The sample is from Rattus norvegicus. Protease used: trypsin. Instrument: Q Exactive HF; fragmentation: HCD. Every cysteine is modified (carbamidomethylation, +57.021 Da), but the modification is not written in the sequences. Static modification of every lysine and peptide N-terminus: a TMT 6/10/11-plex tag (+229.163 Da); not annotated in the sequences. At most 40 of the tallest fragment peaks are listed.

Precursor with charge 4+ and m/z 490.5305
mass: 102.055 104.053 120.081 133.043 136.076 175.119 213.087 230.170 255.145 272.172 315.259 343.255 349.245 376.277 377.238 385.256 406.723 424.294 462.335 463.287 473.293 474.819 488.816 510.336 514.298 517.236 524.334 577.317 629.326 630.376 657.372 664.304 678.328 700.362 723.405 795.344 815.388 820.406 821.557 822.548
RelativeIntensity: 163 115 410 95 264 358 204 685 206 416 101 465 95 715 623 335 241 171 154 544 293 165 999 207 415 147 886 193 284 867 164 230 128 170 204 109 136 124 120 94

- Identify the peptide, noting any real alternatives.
  FKLEAPDADELPR (prob. 99%)

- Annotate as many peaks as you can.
  488.816 = b4++ | 524.334 = b5++ | 630.376 = b7++ | 230.170 = intact tag | 377.238 = b1 | 272.172 = y2 | 514.298 = y4 | 120.081 = F immonium | 175.119 = y1 | 385.256 = y3 | 629.326 = y5 | 255.145 = y2-NH3 | 213.087 = internal-PD | 723.405 = b9++ | 424.294 = b3++ | 700.362 = y6 | 102.055 = E immonium | 815.388 = y7 | 349.245 = a1

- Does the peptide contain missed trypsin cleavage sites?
  Cleavage was missed after K2, for a total of 1.

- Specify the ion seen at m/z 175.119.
  The peak at m/z 175.119 belongs to y1, i.e. the last residue (R), charge 1+.